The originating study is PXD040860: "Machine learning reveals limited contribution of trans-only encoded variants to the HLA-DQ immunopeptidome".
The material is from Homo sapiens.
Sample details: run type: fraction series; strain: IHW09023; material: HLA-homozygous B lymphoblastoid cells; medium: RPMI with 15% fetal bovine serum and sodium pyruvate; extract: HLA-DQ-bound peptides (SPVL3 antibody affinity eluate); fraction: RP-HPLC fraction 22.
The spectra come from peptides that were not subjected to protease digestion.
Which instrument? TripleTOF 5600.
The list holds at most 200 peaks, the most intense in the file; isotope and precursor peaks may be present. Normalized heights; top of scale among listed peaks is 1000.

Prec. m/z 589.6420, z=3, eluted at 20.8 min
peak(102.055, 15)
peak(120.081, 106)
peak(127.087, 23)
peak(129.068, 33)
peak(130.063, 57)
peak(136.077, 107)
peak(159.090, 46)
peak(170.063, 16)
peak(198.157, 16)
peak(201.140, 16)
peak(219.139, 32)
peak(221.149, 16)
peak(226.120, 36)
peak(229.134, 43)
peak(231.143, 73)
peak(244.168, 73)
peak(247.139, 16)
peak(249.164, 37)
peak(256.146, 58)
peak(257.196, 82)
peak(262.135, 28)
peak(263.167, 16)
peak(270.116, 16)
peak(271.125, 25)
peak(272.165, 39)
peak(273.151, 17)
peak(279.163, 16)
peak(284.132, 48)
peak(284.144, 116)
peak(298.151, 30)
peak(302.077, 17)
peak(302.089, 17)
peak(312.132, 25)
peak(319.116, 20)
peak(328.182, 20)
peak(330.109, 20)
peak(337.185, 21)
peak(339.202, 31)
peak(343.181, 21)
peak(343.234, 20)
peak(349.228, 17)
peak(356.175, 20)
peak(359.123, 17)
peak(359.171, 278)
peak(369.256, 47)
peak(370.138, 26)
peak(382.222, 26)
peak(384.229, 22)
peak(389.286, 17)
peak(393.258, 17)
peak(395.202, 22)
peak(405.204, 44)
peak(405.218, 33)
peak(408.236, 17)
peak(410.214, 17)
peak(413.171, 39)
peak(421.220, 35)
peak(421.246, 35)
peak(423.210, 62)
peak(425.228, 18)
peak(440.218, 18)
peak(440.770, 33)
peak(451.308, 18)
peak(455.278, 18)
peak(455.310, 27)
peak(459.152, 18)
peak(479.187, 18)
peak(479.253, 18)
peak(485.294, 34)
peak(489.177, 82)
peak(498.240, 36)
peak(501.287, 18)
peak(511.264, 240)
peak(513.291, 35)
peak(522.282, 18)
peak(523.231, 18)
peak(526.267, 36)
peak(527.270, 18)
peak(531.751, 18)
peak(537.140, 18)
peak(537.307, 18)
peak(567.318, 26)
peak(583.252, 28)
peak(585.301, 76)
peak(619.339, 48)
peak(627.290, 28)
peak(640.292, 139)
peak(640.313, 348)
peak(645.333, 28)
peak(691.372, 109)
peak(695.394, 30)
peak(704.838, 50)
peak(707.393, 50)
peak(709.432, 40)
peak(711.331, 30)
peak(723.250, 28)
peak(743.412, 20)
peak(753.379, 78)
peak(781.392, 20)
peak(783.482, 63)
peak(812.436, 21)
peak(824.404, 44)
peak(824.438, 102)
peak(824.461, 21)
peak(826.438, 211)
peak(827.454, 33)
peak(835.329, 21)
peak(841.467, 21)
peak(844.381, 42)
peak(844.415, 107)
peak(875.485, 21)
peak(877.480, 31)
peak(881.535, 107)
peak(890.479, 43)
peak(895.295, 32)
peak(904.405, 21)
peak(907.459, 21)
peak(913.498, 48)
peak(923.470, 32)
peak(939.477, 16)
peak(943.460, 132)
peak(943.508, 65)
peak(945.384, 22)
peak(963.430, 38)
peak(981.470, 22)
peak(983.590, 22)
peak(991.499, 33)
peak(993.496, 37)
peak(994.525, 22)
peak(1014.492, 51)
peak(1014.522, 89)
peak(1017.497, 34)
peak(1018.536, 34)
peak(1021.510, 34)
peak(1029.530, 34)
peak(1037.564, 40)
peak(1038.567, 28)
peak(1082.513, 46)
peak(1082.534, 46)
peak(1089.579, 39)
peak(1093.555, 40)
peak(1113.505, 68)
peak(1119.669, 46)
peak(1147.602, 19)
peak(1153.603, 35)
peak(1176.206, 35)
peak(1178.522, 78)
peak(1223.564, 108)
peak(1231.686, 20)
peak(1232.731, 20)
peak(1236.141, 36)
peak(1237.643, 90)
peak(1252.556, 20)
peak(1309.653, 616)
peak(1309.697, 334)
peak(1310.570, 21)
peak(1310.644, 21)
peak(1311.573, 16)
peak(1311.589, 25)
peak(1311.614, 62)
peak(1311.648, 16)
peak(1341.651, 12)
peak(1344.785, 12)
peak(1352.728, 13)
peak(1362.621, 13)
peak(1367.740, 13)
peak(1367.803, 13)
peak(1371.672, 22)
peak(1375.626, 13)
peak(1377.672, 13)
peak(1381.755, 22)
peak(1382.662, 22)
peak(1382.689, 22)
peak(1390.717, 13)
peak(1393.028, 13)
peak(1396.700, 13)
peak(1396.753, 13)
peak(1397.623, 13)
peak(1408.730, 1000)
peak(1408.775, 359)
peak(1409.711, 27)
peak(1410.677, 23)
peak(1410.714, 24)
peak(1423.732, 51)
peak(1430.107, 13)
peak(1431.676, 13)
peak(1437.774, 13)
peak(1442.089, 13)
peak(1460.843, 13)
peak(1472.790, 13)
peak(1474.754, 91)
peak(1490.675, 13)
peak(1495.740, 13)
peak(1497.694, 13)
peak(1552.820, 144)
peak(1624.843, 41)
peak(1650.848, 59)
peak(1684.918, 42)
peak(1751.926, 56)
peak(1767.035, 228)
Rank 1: ARPADEIAVDRDVPWG (fairly high, 90%)
Elemental formula: C77H119N23O25 | Mass error: +16.6 ppm | Explained intensity: 32% | Cleavages seen: 8 of 15 | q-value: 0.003 | Protein: Fascin (FSCN1, Q16658) | Organism: Homo sapiens | Observed mass: 1765.904 Da
Fragment annotation: 102.055 [E immonium], 159.090 [W immonium], 312.132 [b6-NH3++], 356.175 [y6-H2O++], 359.171 [y3], 413.171 [internal-PADE], 440.218 [internal-RPAD], 498.240 [internal-DVPW], 511.264 [b5], 640.313 [b6], 704.838 [b13++], 711.331 [y6-H2O], 753.379 [b7], 824.438 [b8], 844.381 [y7], 923.470 [b9], 943.460 [y8], 1014.492 [y9], 1021.510 [b10-NH3], 1309.653 [b12], 1310.644 [b12 isotope], 1371.672 [y12], 1390.717 [b13-H2O], 1408.730 [b13], 1409.711 [b13 isotope], 1410.714 [b13 2nd isotope]